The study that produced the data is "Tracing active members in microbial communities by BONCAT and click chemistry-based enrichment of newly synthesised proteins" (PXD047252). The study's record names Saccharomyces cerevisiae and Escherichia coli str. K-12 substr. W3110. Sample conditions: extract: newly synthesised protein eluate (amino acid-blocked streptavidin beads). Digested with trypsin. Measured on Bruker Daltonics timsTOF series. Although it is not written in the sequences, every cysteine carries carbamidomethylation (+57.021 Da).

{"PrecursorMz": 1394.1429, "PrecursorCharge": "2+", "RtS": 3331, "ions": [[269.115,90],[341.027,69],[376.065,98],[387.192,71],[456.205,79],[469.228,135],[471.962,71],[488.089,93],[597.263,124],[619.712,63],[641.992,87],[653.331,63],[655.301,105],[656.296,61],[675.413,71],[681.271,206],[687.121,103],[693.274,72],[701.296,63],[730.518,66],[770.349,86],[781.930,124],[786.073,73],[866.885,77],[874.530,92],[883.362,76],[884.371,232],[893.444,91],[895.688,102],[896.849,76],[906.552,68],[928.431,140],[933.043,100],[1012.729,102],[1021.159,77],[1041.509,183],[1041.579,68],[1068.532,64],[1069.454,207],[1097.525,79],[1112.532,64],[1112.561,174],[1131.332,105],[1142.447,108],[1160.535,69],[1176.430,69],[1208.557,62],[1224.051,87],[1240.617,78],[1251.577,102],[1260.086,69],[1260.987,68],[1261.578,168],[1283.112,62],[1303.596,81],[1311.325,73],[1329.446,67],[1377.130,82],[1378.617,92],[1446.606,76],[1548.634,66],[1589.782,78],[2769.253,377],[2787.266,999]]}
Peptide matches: {"GGLNLTNEELAQTFTEWNNGELSSY": "strong, 90%"}
Mods: none
Chemical formula: C121H179N31O45
Bonds covered: 10 of 24
Source protein: 6-phosphogluconate dehydrogenase, decarboxylating (gnd, P00350)
Peptide ends: one end was not made by the enzyme
Stretches of unproven order: G1-E9, F14-T15, W17-N19, G20-E21, L22-S23, S24-Y25
Fragment ions: 269.12 = y2 +SY; 469.23 = y4 +LS; 655.30 = y6 +GE; 1069.45 = y9 +WNN; 1446.61 = y12 +FTE; 928.43 = b9; 1041.51 = b10 +L; 1112.56 = b11 +A; 1240.62 = b12 +Q; 1589.78 = b15 +TFT; 653.33 = b7-NH3; 2787.27 = prec